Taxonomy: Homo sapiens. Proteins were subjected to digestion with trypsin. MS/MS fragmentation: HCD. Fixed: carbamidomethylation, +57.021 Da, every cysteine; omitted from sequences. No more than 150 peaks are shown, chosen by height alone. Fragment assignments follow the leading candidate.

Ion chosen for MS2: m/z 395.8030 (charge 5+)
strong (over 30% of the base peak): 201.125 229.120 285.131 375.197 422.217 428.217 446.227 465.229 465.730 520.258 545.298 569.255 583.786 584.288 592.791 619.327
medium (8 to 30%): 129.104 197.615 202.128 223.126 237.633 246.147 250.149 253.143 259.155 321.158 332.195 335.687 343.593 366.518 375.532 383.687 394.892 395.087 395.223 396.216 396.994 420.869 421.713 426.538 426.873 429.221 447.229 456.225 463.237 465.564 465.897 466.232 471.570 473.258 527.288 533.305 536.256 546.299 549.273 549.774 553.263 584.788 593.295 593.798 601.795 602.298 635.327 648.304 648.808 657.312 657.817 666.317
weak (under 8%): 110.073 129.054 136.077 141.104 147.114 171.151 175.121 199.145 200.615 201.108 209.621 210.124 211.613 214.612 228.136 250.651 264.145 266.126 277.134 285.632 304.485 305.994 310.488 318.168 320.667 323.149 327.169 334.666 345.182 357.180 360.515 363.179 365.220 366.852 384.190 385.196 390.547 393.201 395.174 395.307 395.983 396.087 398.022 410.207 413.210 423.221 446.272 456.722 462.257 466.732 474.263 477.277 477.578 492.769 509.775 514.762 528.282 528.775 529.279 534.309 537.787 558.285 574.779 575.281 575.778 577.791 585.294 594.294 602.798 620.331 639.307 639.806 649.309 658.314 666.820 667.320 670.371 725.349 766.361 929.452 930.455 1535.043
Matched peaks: 175.121 -> y1 +R, 446.272 -> y4 +GTL, 533.305 -> y5 +S, 670.371 -> y6 +H, 335.687 -> y6^2, 393.201 -> y7^2 +D, 421.713 -> y8^2 +G, 929.452 -> y9 +S, 465.229 -> y9^2, 310.488 -> y9^3, 514.762 -> y10^2 +V, 558.285 -> y11^2 +S, 601.795 -> y12^2 +S, 666.317 -> y13^2 +E, 477.578 -> y14^3 +V, 345.182 -> b3 +KTD, 446.227 -> b4 +T, 545.298 -> b5 +V, 456.225 -> y9-H2O^2, 549.273 -> y11-H2O^2, 592.791 -> y12-H2O^2, 657.312 -> y13-H2O^2, 327.169 -> b3-H2O, 428.217 -> b4-H2O, 214.612 -> b4-H2O^2, 527.288 -> b5-H2O, 264.145 -> b5-H2O^2, 422.217 -> b8-NH3^2, 110.073 -> Imm-H, 429.221 -> b4-H2O M+1, 447.229 -> b4 M+1, 465.730 -> y9^2 M+1, 466.232 -> y9^2 M+2, 466.732 -> y9^2 M+3, 534.309 -> y5 M+1, 546.299 -> b5 M+1, 549.774 -> y11-H2O^2 M+1, 593.295 -> y12-H2O^2 M+1, 593.798 -> y12-H2O^2 M+2, 594.294 -> y12-H2O^2 M+3, 602.298 -> y12^2 M+1, 602.798 -> y12^2 M+2, 657.817 -> y13-H2O^2 M+1, 658.314 -> y13-H2O^2 M+2, 666.820 -> y13^2 M+1, 667.320 -> y13^2 M+2, 930.455 -> y9 M+1
Possible identities:
  KTDTVVESSVSGDHSGTLR - 0.99
Formula: C80H135N25O33
Theoretical neutral mass: 1973.9654 Da
Precursor mass error: +6.7 ppm
Observed mass: 1973.979 Da